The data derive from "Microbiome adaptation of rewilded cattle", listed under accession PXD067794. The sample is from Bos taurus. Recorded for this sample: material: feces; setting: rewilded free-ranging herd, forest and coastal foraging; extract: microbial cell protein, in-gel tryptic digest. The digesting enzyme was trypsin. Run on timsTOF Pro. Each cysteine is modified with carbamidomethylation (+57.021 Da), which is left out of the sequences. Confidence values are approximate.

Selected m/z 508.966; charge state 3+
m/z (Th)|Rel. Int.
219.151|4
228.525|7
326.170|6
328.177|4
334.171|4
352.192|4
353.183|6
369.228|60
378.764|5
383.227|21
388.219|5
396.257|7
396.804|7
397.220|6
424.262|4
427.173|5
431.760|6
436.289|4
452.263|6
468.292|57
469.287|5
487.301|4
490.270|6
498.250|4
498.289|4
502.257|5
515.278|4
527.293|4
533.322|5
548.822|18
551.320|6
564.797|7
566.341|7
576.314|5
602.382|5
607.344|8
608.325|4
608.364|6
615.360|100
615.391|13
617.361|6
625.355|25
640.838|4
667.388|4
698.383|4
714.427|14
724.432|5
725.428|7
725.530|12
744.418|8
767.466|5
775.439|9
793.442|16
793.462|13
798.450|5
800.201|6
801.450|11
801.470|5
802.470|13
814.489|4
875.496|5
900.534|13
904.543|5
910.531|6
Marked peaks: 369.23 (y3+ +PPR); 468.29 (y4+ +V); 615.36 (y5+ +F); 714.43 (y6+ +V); 801.47 (y7+ +S); 900.53 (y8+ +V); 548.82 (y10++ +PV); 625.36 (b6+); 724.43 (b7+ +V); 910.53 (b9+ +SV); 352.19 (y3-NH3+); 607.34 (b6-H2O+); 793.44 (b8-H2O+); 383.23 (int. SPVV)
Peptide: EVLSPVVSVFVPPR (99%)
PTMs: none | Share of listed intensity explained: 54% | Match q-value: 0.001 | Residues whose order the peaks leave open: E1-S4, P5-V6, P12-R14